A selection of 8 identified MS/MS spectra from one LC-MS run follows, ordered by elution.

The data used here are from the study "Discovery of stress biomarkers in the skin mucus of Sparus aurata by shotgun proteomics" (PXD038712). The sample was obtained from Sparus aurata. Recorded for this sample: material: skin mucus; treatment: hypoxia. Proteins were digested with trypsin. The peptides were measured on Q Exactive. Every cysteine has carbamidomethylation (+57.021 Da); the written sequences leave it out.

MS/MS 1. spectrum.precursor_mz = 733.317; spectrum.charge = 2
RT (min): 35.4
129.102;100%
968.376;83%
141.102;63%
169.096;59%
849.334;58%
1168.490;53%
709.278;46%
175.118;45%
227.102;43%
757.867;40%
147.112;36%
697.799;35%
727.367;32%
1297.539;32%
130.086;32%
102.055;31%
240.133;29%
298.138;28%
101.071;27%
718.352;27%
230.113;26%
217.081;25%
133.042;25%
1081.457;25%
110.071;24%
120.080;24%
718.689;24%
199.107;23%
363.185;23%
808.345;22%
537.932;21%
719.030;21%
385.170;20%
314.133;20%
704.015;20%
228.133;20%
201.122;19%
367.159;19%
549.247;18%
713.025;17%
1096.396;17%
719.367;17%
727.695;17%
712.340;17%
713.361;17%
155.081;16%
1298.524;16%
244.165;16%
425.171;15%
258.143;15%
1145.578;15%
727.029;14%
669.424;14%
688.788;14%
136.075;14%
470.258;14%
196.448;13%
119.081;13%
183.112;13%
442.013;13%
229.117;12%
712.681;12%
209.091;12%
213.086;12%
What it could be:
* APESICVCGESEK (confidence 0.99)
Marked peaks: y1 = 147.11, y3 = 363.19, y5 = 549.25, y6 = 709.28, y7 = 808.35, y8 = 968.38, y9 = 1081.46, y10 = 1168.49, y11 = 1297.54, y12++ = 697.80, b2 = 169.10, b3 = 298.14, b4 = 385.17, y1-H2O = 129.10, y1-NH3 = 130.09, y2-H2O = 258.14, y12-H2O++ = 688.79, b4-H2O = 367.16, a2 = 141.10, int. PES = 314.13, immonium E = 102.06, immonium C(cam) = 133.04

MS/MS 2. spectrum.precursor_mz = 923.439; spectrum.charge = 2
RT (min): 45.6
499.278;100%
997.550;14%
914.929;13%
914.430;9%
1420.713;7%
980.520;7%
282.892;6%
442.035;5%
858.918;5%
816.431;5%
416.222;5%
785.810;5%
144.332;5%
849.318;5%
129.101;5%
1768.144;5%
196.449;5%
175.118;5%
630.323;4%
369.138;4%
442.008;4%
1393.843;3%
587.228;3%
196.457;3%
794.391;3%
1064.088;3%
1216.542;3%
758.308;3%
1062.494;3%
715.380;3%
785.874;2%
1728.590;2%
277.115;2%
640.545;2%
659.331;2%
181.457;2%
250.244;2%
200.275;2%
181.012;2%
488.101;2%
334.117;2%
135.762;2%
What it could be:
* EEQAEFDPQTVRPGSR (confidence 0.90)
Marked peaks: y1 = 175.12, y4 = 416.22, y9 = 997.55, y9++ = 499.28, y11++ = 630.32, y14++ = 794.39, y15++ = 858.92, b5 = 587.23, b7 = 849.32, y9-NH3 = 980.52, y14-NH3++ = 785.87, b3-H2O = 369.14, parent-H2O++ = 914.43, parent-NH3++ = 914.93, int. EF = 277.12

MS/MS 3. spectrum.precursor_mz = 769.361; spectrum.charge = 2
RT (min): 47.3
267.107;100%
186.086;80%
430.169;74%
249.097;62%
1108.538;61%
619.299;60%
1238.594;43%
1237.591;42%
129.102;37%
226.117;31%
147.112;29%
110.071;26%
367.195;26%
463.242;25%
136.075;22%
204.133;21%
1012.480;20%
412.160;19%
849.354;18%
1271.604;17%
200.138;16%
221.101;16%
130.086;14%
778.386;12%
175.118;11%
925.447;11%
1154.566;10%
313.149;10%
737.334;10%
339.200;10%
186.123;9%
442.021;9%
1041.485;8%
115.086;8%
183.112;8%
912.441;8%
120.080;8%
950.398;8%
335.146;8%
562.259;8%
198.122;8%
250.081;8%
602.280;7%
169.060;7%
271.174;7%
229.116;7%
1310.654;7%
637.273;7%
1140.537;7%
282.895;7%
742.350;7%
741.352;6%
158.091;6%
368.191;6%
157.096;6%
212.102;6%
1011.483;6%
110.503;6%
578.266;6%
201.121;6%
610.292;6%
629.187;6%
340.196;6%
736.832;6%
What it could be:
* EHYPNGVCTIYGK (confidence 0.99)
Marked peaks: y1 = 147.11, y2 = 204.13, y3 = 367.20, y6 = 741.35, y9 = 1011.48, y10 = 1108.54, y11 = 1271.60, b2 = 267.11, b3 = 430.17, y1-H2O = 129.10, y1-NH3 = 130.09, y2-H2O = 186.12, b2-H2O = 249.10, b3-H2O = 412.16, int. GV = 157.10, int. PN = 212.10, int. PNGV = 368.19, immonium H = 110.07, immonium Y = 136.08
Looks chimeric with: ANIPQSFTVDCRK, 2+, precursor 768.39. Ions: b2 = 186.09, y3 = 463.24, y4 = 578.27, y6 = 778.39, y7 = 925.45, y8 = 1012.48, y9 = 1140.54, y10 = 1237.59

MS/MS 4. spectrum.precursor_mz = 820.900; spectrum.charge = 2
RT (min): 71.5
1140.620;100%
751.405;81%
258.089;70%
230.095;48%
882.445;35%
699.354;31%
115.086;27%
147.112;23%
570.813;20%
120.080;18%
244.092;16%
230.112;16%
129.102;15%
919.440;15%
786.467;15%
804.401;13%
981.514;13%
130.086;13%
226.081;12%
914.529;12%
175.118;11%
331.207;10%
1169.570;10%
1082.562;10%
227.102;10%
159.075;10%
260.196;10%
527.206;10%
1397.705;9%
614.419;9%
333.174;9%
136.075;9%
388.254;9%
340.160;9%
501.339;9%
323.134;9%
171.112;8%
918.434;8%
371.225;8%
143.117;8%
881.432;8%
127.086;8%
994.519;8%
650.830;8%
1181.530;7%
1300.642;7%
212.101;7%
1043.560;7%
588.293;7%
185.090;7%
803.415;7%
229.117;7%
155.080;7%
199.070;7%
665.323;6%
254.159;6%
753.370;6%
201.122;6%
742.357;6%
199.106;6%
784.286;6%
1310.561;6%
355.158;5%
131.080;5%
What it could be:
* ENPCPEQGDIIQIK (confidence 0.99)
Marked peaks: y1 = 147.11, y2 = 260.20, y3 = 388.25, y4 = 501.34, y5 = 614.42, y7 = 786.47, y8 = 914.53, y9 = 1043.56, y10 = 1140.62, y10++ = 570.81, y11 = 1300.64, y11++ = 650.83, y12 = 1397.71, y12++ = 699.35, b2 = 244.09, y1-H2O = 129.10, y1-NH3 = 130.09, y3-NH3 = 371.23, b2-H2O = 226.08, b3-H2O = 323.13, int. PEQ = 355.16, int. PEQGD = 527.21

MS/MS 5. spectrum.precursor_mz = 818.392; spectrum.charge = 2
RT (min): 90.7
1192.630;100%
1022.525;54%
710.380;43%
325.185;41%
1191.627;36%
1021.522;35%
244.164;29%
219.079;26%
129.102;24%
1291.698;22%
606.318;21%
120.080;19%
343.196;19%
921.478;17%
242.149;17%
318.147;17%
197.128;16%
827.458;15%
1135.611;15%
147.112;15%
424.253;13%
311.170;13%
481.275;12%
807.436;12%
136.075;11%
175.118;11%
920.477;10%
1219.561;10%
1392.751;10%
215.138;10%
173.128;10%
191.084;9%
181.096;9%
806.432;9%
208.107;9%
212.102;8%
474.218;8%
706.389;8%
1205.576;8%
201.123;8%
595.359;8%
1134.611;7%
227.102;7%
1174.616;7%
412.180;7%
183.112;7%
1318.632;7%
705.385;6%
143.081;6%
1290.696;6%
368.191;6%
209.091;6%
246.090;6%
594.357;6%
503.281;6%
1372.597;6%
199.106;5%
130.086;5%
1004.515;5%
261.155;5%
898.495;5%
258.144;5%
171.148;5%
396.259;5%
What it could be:
* SMVVSDDADDEIVLK (confidence 0.90)
Marked peaks: y1 = 147.11, y11 = 1219.56, y12 = 1318.63, b2 = 219.08, b3 = 318.15, y1-H2O = 129.10, y1-NH3 = 130.09, a2 = 191.08
Looks chimeric with: GALTVGITNTVGSSISR, 2+, precursor 816.95. Ions: y1 = 175.12, b3 = 242.15, b4 = 343.20, y6 = 606.32, y7 = 705.39, y8 = 806.43, b9 = 827.46, y9 = 920.48, y10 = 1021.52, y11 = 1134.61, y12 = 1191.63, y13 = 1290.70

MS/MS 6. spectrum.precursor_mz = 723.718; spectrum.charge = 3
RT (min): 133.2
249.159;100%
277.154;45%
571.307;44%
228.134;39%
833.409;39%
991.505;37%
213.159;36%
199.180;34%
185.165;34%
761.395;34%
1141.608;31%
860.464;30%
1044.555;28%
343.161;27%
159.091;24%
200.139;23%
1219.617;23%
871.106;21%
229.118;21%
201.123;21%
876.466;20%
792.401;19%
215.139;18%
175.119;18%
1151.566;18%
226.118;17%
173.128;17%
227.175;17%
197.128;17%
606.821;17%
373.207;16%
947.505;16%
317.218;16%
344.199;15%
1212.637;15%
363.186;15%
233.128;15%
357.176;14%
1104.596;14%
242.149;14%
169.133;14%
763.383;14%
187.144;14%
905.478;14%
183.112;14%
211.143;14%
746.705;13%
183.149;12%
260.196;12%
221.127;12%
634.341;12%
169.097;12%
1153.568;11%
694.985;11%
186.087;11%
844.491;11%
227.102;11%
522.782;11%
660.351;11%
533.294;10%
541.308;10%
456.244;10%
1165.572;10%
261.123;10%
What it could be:
* VLMLTLQNDPPALETGITDK (confidence 0.99)
Marked peaks: y3 = 363.19, y5 = 533.29, y6 = 634.34, y7 = 763.38, y8 = 876.47, y9 = 947.51, y10 = 1044.56, y10++ = 522.78, y11 = 1141.61, y11++ = 571.31, b2 = 213.16, b3 = 344.20, a2 = 185.17, int. TGIT = 373.21

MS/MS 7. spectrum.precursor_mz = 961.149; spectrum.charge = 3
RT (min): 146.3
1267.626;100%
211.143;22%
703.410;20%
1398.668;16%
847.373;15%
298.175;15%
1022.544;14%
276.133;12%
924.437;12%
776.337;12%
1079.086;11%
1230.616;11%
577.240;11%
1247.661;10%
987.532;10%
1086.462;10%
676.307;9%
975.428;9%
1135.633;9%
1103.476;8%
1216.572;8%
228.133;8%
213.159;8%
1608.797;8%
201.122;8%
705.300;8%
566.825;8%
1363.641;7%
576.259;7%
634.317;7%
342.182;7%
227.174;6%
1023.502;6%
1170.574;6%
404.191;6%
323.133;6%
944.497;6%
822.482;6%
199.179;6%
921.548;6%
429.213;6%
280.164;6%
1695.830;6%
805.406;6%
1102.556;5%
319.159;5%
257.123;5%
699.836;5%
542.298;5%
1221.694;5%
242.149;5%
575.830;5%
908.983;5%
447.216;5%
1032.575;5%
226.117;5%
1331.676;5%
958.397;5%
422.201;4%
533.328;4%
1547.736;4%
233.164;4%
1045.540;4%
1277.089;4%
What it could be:
* LVETTTGLNNTFVQFIQQAAEEQGDK (confidence 0.90)
Marked peaks: y3 = 319.16, y4 = 447.22, y5 = 576.26, y6 = 705.30, y7 = 776.34, y8 = 847.37, y9 = 975.43, y11 = 1216.57, y12 = 1363.64, b2 = 213.16, y9-NH3 = 958.40, y10-NH3 = 1086.46

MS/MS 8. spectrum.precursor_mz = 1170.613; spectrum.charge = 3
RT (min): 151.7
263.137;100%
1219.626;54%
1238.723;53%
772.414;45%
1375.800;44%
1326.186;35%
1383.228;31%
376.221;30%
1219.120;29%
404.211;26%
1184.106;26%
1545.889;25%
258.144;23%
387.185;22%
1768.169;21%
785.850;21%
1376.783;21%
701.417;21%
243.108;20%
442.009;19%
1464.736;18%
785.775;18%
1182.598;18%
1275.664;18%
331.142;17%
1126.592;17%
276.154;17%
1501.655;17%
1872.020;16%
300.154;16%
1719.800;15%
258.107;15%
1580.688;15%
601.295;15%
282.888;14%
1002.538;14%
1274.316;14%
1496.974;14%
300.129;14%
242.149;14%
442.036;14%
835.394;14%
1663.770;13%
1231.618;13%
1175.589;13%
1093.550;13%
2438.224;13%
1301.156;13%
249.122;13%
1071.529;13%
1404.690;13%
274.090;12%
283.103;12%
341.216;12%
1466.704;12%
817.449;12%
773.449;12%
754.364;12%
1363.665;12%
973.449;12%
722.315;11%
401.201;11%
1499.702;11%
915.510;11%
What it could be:
* VYLAGNQLTIADTFMYYGIHPLIVDLAIQEK (confidence 0.90)
Marked peaks: y2 = 276.15, y3 = 404.21, y6 = 701.42, y8 = 915.51, y11 = 1238.72, y14 = 1545.89, y14++ = 773.45, y16 = 1872.02, y21++ = 1219.12, y22++ = 1275.66, y23++ = 1326.19, b2 = 263.14, b3 = 376.22, y2-H2O = 258.14, y3-NH3 = 387.19, b6-NH3 = 601.30, int. LAG = 242.15, int. AGN = 243.11, int. GNQ = 300.13, int. IAD = 300.15, int. TIAD = 401.20, y21++ M+1 = 1219.63